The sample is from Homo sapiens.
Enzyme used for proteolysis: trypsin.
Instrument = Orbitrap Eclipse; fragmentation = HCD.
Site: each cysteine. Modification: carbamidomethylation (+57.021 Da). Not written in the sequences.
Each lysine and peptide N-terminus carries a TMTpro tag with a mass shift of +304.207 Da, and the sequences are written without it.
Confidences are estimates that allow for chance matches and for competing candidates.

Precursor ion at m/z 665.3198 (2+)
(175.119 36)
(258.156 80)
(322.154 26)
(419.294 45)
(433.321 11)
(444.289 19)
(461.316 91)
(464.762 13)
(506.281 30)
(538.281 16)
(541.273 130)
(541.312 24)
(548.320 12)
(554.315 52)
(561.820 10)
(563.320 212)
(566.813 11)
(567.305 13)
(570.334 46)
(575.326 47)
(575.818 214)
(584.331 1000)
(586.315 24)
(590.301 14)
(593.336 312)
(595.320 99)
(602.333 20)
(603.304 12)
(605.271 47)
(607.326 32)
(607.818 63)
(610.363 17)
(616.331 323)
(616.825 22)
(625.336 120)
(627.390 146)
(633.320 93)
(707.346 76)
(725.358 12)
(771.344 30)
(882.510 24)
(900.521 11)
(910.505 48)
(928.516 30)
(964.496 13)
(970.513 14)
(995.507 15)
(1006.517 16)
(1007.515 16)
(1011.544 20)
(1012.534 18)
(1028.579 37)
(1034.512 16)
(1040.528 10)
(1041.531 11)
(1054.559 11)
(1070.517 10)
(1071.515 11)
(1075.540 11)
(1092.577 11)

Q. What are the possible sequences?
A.
1. RPS[+79.9663]PGEM[+15.9949]R	confident, 99%

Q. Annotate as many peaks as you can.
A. 175.119 y1+; 258.156 y2-CH4SO+; 322.154 y2+; 433.321 a1+; 461.316 b1+; 541.273 y5-CH4SO+; 605.271 y5+; 616.331 prec-H3PO4++; 627.390 b3-H3PO4+; 633.320 prec-CH4SO++; 771.344 y7-H3PO4+; 910.505 b6-H3PO4+

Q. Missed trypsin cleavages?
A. Missed sites: 0.

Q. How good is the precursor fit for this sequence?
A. Computed m/z 665.3189, giving +1.3 ppm error.

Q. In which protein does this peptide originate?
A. Phostensin (PPP1R18, Q6NYC8), residues 123 to 130.